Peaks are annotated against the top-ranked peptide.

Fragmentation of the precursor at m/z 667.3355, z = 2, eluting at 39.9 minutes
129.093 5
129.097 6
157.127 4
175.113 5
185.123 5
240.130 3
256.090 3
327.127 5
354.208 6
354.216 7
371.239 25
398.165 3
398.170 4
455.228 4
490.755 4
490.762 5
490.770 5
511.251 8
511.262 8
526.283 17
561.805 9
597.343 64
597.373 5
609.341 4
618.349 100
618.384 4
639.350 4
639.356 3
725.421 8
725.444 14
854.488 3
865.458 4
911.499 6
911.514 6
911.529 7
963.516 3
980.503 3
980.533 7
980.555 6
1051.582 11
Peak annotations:
y(3): 371.24
y(5): 597.34
y(6): 725.42
y(7): 854.49
y(8): 911.50
y(3)-NH3: 354.22
y(9)-H3PO4: 980.50
y(9)-H3PO4++: 490.76
y(10)-H3PO4++: 526.28
y(11)-H3PO4++: 561.81
b(6)-H3PO4: 511.25
b(7)-H3PO4: 639.35
b(9)-H3PO4: 865.46
parent-H3PO4++: 618.35
Best candidate: LAAS(ph)GEKPEPVR
Conf.: very high, 99%
Runners-up: none in contention
Modifications: phosphorylation on S4
Formula: C54H93N16O21P
Intensity explained: 65%
Bonds covered: 5 of 11
Protein: Uncharacterized protein (CHLRE_08g360900v5, A8J493)
Protein positions: 66-77
Species: Chlamydomonas reinhardtii
Observed mass: 1332.656 Da

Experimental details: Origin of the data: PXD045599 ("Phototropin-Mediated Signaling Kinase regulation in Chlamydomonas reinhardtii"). Sample species: Chlamydomonas reinhardtii. Enzyme used for proteolysis: trypsin. Instrument of acquisition: TripleTOF 5600.